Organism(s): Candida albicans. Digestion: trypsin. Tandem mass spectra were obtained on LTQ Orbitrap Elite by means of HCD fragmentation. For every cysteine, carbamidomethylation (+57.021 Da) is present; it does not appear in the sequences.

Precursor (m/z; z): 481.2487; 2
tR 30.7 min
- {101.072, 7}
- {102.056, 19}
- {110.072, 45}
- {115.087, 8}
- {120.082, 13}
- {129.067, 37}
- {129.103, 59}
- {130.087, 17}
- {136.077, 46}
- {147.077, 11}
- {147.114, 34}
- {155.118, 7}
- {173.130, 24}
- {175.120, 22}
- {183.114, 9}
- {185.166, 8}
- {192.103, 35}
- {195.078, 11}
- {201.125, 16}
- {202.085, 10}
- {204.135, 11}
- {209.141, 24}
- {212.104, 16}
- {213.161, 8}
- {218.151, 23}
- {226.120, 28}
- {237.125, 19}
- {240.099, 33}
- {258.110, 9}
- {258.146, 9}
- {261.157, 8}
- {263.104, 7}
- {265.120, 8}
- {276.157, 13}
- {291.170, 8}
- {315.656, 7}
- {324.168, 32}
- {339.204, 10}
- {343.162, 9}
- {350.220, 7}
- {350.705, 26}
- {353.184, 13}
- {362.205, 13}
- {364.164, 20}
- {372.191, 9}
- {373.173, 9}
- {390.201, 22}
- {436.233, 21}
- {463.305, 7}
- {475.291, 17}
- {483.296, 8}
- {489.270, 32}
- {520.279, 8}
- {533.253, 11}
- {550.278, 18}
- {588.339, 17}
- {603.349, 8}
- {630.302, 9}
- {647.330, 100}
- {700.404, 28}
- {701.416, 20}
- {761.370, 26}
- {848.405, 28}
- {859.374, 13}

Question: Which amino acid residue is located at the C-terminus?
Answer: R (arginine).

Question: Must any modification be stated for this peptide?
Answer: None to report.

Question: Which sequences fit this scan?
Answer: LSNPNGGFR
Estimated probability: 99%

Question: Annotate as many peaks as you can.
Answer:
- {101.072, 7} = unknown
- {102.056, 19} = unknown
- {110.072, 45} = unknown
- {115.087, 8} = unknown
- {120.082, 13} = immonium F
- {129.067, 37} = unknown
- {129.103, 59} = unknown
- {130.087, 17} = unknown
- {136.077, 46} = unknown
- {147.077, 11} = unknown
- {147.114, 34} = unknown
- {155.118, 7} = unknown
- {173.130, 24} = a2
- {175.120, 22} = y1
- {183.114, 9} = b2-H2O
- {185.166, 8} = unknown
- {192.103, 35} = unknown
- {195.078, 11} = unknown
- {201.125, 16} = b2
- {202.085, 10} = unknown
- {204.135, 11} = unknown
- {209.141, 24} = unknown
- {212.104, 16} = unknown
- {213.161, 8} = unknown
- {218.151, 23} = unknown
- {226.120, 28} = unknown
- {237.125, 19} = unknown
- {240.099, 33} = unknown
- {258.110, 9} = unknown
- {258.146, 9} = unknown
- {261.157, 8} = unknown
- {263.104, 7} = unknown
- {265.120, 8} = unknown
- {276.157, 13} = unknown
- {291.170, 8} = unknown
- {315.656, 7} = y6-NH3^2+
- {324.168, 32} = y6^2+
- {339.204, 10} = unknown
- {343.162, 9} = unknown
- {350.220, 7} = unknown
- {350.705, 26} = unknown
- {353.184, 13} = unknown
- {362.205, 13} = unknown
- {364.164, 20} = unknown
- {372.191, 9} = unknown
- {373.173, 9} = unknown
- {390.201, 22} = unknown
- {436.233, 21} = y4
- {463.305, 7} = unknown
- {475.291, 17} = unknown
- {483.296, 8} = unknown
- {489.270, 32} = unknown
- {520.279, 8} = unknown
- {533.253, 11} = y5-NH3
- {550.278, 18} = y5
- {588.339, 17} = unknown
- {603.349, 8} = unknown
- {630.302, 9} = y6-NH3
- {647.330, 100} = y6
- {700.404, 28} = unknown
- {701.416, 20} = unknown
- {761.370, 26} = y7
- {848.405, 28} = y8
- {859.374, 13} = unknown

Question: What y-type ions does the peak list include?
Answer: y1, y4, y5, y6, y7 and y8.

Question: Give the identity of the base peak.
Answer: Assignment for m/z 647.330: y6, i.e. the last 6 residues (PNGGFR), charge 1+.

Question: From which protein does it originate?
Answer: Large ribosomal subunit protein uL30 (RPL7A, A0A1D8PDL6), residues 205 to 213.